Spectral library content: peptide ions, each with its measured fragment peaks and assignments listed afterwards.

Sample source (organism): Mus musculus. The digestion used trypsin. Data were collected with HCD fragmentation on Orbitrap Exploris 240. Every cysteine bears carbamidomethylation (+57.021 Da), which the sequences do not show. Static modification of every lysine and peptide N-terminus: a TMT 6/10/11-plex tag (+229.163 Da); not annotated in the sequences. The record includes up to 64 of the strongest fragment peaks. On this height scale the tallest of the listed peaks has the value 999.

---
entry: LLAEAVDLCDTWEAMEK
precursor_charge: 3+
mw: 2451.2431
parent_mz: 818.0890
mz: [110.071, 120.081, 132.080, 133.043, 136.075, 143.118, 159.091, 170.060, 185.055, 201.087, 201.123, 215.102, 217.081, 229.117, 230.170, 248.179, 260.139, 274.121, 276.064, 286.139, 288.134, 298.139, 299.102, 315.259, 316.129, 343.253, 359.101, 364.230, 376.275, 377.112, 389.148, 413.764, 456.337, 471.279, 487.306, 504.175, 505.317, 527.374, 628.422, 636.357, 656.417, 689.383, 699.457, 707.394, 715.872, 727.453, 786.895, 798.528, 799.905, 826.522, 836.437, 940.546, 941.548, 1022.516, 1026.639, 1054.632, 1123.560, 1186.671, 1214.664, 1238.587, 1329.690, 1386.726, 1412.727, 1430.735]
intensity: [57, 66, 55, 191, 26, 26, 661, 49, 23, 36, 55, 60, 57, 31, 305, 26, 61, 29, 133, 58, 65, 25, 61, 32, 70, 128, 113, 73, 460, 99, 59, 69, 137, 25, 60, 27, 490, 167, 34, 461, 463, 31, 49, 603, 30, 690, 31, 31, 95, 352, 435, 27, 999, 144, 31, 335, 43, 25, 64, 44, 133, 34, 97, 69]
ion: [null, null, null, "C(cam) immonium", null, null, "W immonium", null, null, "int. AE", "int. DL-CO", "int. VD", "int. DT", "int. DL", "intact tag", null, "int. TW-CO", "int. LC", "int. CD", "int. AVD", "int. TW", null, null, "a1", "int. WE", "b1", "int. CDT-H2O", null, "y1", "int. CDT", "int. DLC", null, "b2", null, "y2-H2O", "int. DLCD", "y2", "b3", "a4", "y3", "b4", "y4-H2O", "a5", "y4", null, "b5", null, "a6", null, "b6", "y5", null, "b7", "y6", "a8", "b8", "y7", "a9", "b9", "y8", "b10", null, "b11-H2O", "b11"]
Match confidence: firm

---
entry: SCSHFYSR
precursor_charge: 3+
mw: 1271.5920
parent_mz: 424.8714
mz: [110.071, 112.087, 115.087, 116.070, 119.081, 120.081, 136.075, 158.092, 159.091, 173.128, 175.119, 201.123, 210.025, 211.009, 212.021, 213.005, 223.155, 230.169, 231.124, 245.124, 251.102, 251.150, 262.151, 273.134, 288.202, 337.168, 337.186, 359.757, 373.753, 376.275, 385.712, 386.214, 386.270, 386.603, 390.225, 393.245, 402.254, 407.203, 408.187, 408.235, 410.279, 429.265, 447.312, 477.232, 489.288, 508.262, 535.347, 536.269, 536.306, 539.339, 546.381, 547.384, 556.836, 557.338, 557.834, 558.336, 560.297, 562.340, 564.263, 572.282, 621.351, 647.428, 692.338, 710.448]
intensity: [999, 113, 89, 97, 82, 129, 218, 164, 50, 178, 844, 71, 61, 47, 66, 43, 60, 371, 65, 119, 58, 53, 69, 81, 84, 119, 136, 51, 58, 461, 49, 71, 95, 129, 45, 65, 174, 110, 73, 59, 78, 86, 172, 90, 56, 56, 64, 78, 115, 52, 98, 115, 71, 109, 126, 144, 59, 49, 99, 189, 54, 62, 65, 92]
ion: ["H immonium", "R-NH3 immonium", null, null, null, "F immonium", "Y immonium", "y1-NH3", null, null, "y1", null, null, null, null, null, null, "intact tag", null, "y2-NH3", null, null, "y2", null, null, null, null, null, null, null, null, null, null, null, null, null, null, "y3-H2O", "y3-NH3", null, null, null, null, "b2", null, null, null, "a3", null, null, null, null, null, null, null, null, null, null, "b3", "y4", null, null, null, null]
Match confidence: good

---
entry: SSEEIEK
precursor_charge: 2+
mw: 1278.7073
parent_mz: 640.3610
mz: [124.733, 124.845, 124.957, 125.068, 154.188, 156.123, 173.149, 175.119, 175.156, 176.159, 186.153, 188.159, 209.449, 229.166, 230.170, 230.177, 232.140, 289.207, 317.202, 330.271, 370.041, 372.177, 376.239, 376.276, 404.234, 487.309, 489.182, 505.281, 505.317, 533.277, 592.329, 618.403, 622.352, 625.353, 631.355, 634.325, 661.315, 662.319, 729.433, 747.401, 747.452, 757.390, 775.403, 809.399, 858.480, 876.498, 886.436, 904.446, 921.469, 922.458, 963.521, 974.454, 1032.539, 1050.552, 1089.568, 1103.580, 1104.568, 1106.588, 1107.579, 1121.589, 1122.587, 1124.493, 1124.598, 1153.595]
intensity: [29, 30, 40, 39, 22, 30, 92, 21, 36, 49, 66, 50, 20, 24, 970, 17, 59, 93, 222, 31, 18, 17, 65, 440, 135, 28, 21, 121, 342, 281, 20, 293, 30, 48, 290, 175, 25, 661, 41, 62, 159, 24, 372, 19, 27, 79, 19, 414, 41, 187, 234, 21, 45, 350, 25, 58, 74, 72, 153, 473, 684, 40, 999, 20]
ion: [null, null, null, null, null, null, null, null, null, null, null, null, null, null, "intact tag", null, null, "a1", "b1", null, null, "int. EEI", "a2", "y1", "b2", "y2-H2O", null, "a3", "y2", "b3", null, "y3", null, null, "precursor-H2O²⁺", "a4", null, "b4", "y4-H2O", null, null, "b5-H2O", "b5", null, "y5-H2O", null, "b6-H2O", "b6", null, null, "y6", null, null, null, null, null, null, null, null, null, null, null, null, null]
Match confidence: firm

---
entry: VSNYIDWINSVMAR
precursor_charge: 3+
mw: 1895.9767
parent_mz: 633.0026
mz: [110.071, 120.081, 136.076, 143.045, 158.092, 159.092, 175.119, 181.097, 208.096, 227.600, 228.134, 229.129, 230.169, 272.175, 274.118, 283.140, 284.103, 301.151, 301.250, 302.113, 329.244, 349.176, 360.169, 376.275, 376.712, 377.195, 416.276, 447.312, 476.264, 502.325, 504.333, 512.308, 519.296, 529.315, 530.319, 539.342, 561.297, 563.297, 602.679, 609.309, 615.367, 618.304, 641.026, 660.313, 665.388, 675.386, 677.340, 692.423, 693.332, 693.382, 790.424, 804.383, 806.467, 809.438, 825.432, 826.437, 853.430, 917.467, 921.493, 966.513, 967.516, 976.505, 1091.525, 1107.572]
intensity: [192, 187, 527, 61, 50, 842, 343, 138, 121, 77, 62, 71, 226, 73, 138, 50, 63, 60, 69, 82, 136, 74, 87, 188, 49, 91, 130, 84, 105, 70, 126, 51, 86, 50, 718, 50, 50, 230, 73, 163, 227, 57, 131, 97, 356, 82, 772, 49, 68, 913, 315, 79, 136, 157, 51, 61, 140, 62, 999, 61, 83, 172, 195, 62]
ion: [null, null, "Y immonium", null, "y1-NH3", "W immonium", "y1", null, null, null, "int. IN", "y2-NH3", "intact tag", null, "int. DW-CO", "int. NSV-H2O", null, "int. NSV", "a1", "int. DW", "b1", null, "y3-NH3", null, null, "y3", "b2", null, "y4", "a3", null, "b3-H2O", null, null, "b3", null, null, "y5", null, null, null, null, null, "y6-NH3", "a4", null, "y6", null, null, "b4", "y7", null, "b5", null, null, null, null, null, "b6", null, null, "y8", "y9", "b7"]
Match confidence: good

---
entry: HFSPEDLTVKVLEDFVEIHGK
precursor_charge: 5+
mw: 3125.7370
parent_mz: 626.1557
mz: [110.071, 120.081, 173.128, 199.107, 201.123, 215.139, 227.102, 229.118, 230.170, 230.177, 257.654, 278.166, 285.683, 292.165, 301.169, 326.692, 339.237, 342.129, 342.224, 349.696, 358.160, 367.231, 376.278, 386.263, 400.220, 406.747, 414.217, 433.299, 456.280, 456.781, 457.336, 462.724, 471.730, 506.798, 514.300, 528.272, 529.814, 556.404, 557.338, 558.383, 569.790, 570.358, 571.321, 573.337, 583.321, 587.329, 601.332, 651.849, 657.452, 658.060, 683.441, 691.411, 691.745, 708.388, 767.447, 786.494, 807.463, 810.797, 812.485, 827.426, 911.554, 942.452, 1014.605, 1389.782]
intensity: [506, 791, 71, 175, 109, 79, 223, 82, 209, 193, 94, 110, 638, 111, 396, 74, 63, 483, 145, 97, 75, 509, 119, 70, 70, 131, 107, 978, 66, 69, 133, 108, 540, 89, 361, 85, 100, 80, 63, 236, 129, 999, 74, 114, 176, 72, 917, 133, 94, 77, 279, 97, 161, 88, 69, 62, 63, 85, 301, 76, 82, 313, 106, 63]
ion: ["H immonium", "F immonium", "int. TV-CO", "int. PE-CO", "int. TV", "int. LT", "int. PE", "int. DL", "intact tag", null, "b2²⁺", null, "y3²⁺", "b3-H2O²⁺", "b3²⁺", null, "a1", "int. PED", "y4²⁺", "b4²⁺", "int. EDL", "b1", "y1", null, null, "y5²⁺", "b5²⁺", "y2", "y6²⁺", "y6²⁺ iso1", "int. VK", "b6-H2O²⁺", "b6²⁺", null, "b2", "b7²⁺", "y7²⁺", "int. VKV", null, "int. TVK", "b8-H2O²⁺", "y3", null, "a3", "b3-H2O", "y8²⁺", "b3", "y9²⁺", "int. TVKV", null, "y4", "y14³⁺", "y14³⁺ iso1", "y10²⁺", "y16³⁺", null, null, null, "y5", "b5", "y6", "b6", null, null]
Match confidence: firm

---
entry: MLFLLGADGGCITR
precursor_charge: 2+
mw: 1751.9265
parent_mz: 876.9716
mz: [110.071, 120.081, 133.043, 136.076, 158.092, 159.092, 171.113, 173.149, 175.119, 176.159, 188.159, 199.071, 199.107, 230.170, 259.140, 261.159, 275.081, 317.202, 333.215, 361.210, 376.275, 430.286, 435.271, 446.299, 452.780, 474.295, 529.355, 572.332, 593.369, 620.395, 621.363, 658.397, 663.323, 706.454, 717.433, 727.419, 734.447, 745.429, 758.406, 778.349, 816.501, 831.465, 844.497, 847.531, 849.387, 857.477, 900.432, 904.552, 906.409, 975.592, 986.517, 1019.493, 1090.618, 1115.566, 1132.577, 1204.660, 1231.114, 1279.645, 1392.730, 1523.773, 1577.789, 1594.807, 1595.808, 1598.815]
intensity: [285, 213, 76, 86, 58, 81, 108, 50, 283, 38, 50, 42, 76, 746, 78, 41, 55, 51, 231, 485, 151, 146, 40, 96, 50, 460, 175, 52, 119, 38, 545, 287, 999, 58, 39, 189, 409, 309, 58, 51, 44, 45, 69, 235, 38, 45, 39, 99, 325, 78, 49, 304, 129, 47, 185, 41, 48, 289, 216, 115, 38, 189, 262, 196]
ion: [null, "F immonium", "C(cam) immonium", null, "y1-NH3", null, "int. LG", null, "y1", null, null, null, null, "intact tag", "y2-NH3", "int. LF", "int. GGC", null, "a1", "b1", null, null, null, "a2", null, "b2", null, null, "a3", null, "b3", null, "y6", "a4", null, null, "b4", null, null, "y7", null, null, null, "b5", "y8", null, null, "b6", "y9", "b7", null, "y10", "b8", null, "y11", "b10", null, "y12", "y13", null, null, null, null, null]
Match confidence: firm